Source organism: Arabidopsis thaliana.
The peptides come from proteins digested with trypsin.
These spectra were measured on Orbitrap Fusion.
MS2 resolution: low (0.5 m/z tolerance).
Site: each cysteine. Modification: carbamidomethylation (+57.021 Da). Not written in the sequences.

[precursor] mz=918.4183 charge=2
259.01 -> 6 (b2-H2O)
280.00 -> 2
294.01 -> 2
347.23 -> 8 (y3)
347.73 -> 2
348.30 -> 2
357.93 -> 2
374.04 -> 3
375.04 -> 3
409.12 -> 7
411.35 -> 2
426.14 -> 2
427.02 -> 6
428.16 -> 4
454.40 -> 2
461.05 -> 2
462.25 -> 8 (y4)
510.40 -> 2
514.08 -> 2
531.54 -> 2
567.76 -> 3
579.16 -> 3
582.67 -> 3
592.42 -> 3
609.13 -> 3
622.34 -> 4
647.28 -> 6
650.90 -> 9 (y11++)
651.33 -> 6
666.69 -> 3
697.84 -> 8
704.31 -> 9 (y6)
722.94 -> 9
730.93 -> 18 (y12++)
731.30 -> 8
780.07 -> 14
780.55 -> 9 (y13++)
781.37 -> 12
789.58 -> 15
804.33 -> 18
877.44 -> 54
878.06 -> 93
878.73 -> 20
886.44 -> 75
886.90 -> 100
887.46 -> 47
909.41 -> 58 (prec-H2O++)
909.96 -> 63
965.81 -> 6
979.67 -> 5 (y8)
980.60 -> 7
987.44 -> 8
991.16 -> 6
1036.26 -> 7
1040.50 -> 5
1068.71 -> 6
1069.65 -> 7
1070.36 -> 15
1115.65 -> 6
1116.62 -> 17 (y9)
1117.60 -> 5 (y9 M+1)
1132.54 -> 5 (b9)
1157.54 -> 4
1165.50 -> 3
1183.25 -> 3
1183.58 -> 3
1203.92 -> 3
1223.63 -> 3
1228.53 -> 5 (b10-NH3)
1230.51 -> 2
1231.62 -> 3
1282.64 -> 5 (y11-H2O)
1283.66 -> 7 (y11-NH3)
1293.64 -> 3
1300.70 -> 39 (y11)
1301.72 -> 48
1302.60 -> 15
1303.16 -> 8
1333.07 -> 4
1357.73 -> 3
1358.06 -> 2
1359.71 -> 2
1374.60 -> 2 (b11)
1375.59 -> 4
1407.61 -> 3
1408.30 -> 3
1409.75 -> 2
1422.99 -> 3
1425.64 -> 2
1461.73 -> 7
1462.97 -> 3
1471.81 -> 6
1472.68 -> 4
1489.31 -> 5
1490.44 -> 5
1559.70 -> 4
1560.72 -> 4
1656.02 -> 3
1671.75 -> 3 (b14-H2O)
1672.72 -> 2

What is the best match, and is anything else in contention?
  EM[Oxidation]VCPSHQFLEDSIK, near certain, 99%